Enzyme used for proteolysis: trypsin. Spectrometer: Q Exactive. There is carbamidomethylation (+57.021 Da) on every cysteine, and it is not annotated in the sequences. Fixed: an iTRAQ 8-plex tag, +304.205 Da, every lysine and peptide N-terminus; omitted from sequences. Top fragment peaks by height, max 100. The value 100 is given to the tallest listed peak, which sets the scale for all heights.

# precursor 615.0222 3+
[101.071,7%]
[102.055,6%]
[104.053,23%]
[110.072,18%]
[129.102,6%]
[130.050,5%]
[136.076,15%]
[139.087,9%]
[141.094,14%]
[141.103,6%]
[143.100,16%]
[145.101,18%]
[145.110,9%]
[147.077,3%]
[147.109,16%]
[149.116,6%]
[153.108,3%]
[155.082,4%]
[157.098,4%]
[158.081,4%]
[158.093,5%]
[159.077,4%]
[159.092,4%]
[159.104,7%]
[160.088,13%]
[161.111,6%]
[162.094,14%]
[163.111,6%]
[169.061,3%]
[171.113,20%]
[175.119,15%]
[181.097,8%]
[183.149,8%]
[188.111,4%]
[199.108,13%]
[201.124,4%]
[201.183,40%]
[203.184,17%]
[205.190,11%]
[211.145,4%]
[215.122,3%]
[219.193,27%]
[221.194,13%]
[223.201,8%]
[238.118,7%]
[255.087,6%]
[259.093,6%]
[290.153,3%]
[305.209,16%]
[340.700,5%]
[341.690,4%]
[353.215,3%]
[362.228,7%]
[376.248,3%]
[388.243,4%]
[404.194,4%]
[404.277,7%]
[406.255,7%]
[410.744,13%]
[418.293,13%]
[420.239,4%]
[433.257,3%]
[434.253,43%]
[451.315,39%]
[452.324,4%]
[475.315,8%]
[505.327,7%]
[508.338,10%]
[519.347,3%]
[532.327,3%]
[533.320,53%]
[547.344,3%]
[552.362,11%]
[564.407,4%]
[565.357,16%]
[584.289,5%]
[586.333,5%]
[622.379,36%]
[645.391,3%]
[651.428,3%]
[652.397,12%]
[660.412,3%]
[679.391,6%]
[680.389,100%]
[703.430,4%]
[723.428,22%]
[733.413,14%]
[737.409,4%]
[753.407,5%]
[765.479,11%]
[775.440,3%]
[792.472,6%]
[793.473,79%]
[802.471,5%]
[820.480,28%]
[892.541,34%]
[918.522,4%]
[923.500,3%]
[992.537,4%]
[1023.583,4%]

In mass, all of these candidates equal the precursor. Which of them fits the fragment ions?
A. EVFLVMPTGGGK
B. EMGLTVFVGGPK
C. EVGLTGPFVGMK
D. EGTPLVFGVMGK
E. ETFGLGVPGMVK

EVFLVMPTGGGK, listed as A.

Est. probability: 99%
Explained peaks: {"451.32": "y1", "508.34": "y2", "565.36": "y3", "622.38": "y4", "723.43": "y5", "820.48": "y6", "410.74": "y6(2+)", "434.25": "b1", "533.32": "b2", "680.39": "b3", "793.47": "b4", "892.54": "b5", "1023.58": "b6", "547.34": "y3-18", "353.22": "y5-18(2+)", "802.47": "y6-18", "406.26": "a1", "505.33": "a2", "652.40": "a3", "765.48": "a4", "159.08": "internal TG", "171.11": "internal PT-28", "181.10": "internal PT-18", "199.11": "internal PT", "102.06": "Imm-E", "104.05": "Imm-M"}